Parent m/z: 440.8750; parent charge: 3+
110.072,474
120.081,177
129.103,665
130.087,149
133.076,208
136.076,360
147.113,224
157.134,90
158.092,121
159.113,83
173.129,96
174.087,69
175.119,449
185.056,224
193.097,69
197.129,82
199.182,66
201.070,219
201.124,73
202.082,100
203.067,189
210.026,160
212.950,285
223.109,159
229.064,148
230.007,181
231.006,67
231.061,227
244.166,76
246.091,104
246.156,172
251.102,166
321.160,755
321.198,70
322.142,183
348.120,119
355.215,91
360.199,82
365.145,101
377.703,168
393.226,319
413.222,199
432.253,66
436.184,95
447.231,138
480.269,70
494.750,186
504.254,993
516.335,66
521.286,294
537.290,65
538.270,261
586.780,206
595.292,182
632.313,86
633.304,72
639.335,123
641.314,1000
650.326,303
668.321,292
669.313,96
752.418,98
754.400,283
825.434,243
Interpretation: MNSYAIHGSGAGR
Match confidence: 99%
Formula: C54H85N19O18S
Calculated monoisotopic mass: 1319.6041 Da
Error: -0.7 ppm
Intensity explained: 55%
Protein: UPF0462 protein C4orf33 homolog (zgc:77739, Q6P2T7)
Location: 132-144
Protein's organism: Danio rerio
Measured neutral mass: 1319.603 Da
Residues the ladder does not order: G10-G12
Fragment annotation:
m/z 641.314: y7
m/z 504.254: y6
m/z 321.160: y7(2+)
m/z 110.072: imm(H)
m/z 175.119: y1
m/z 136.076: imm(Y)
m/z 754.400: y8
m/z 538.270: y11(2+)
m/z 825.434: y9
m/z 586.780: y12-NH3(2+)
m/z 413.222: y9(2+)
m/z 494.750: y10(2+)
m/z 322.142: int SYA
m/z 595.292: y12(2+)
m/z 377.703: y8(2+)
m/z 251.102: int SY
m/z 223.109: int SY-CO
m/z 229.064: b2-NH3
m/z 447.231: y5
m/z 158.092: y1-NH3
m/z 246.091: b2
m/z 365.145: int NSY
m/z 202.082: int NS
m/z 436.184: int NSYA
m/z 360.199: y4
m/z 174.087: int NS-CO

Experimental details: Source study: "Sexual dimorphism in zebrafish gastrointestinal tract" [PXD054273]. This sample is of Danio rerio origin. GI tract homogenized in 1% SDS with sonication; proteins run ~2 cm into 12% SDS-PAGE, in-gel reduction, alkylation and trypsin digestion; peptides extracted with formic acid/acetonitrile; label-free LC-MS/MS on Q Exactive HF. Protein cleavage by trypsin. Tandem mass spectra were obtained on Q Exactive HF by means of HCD fragmentation.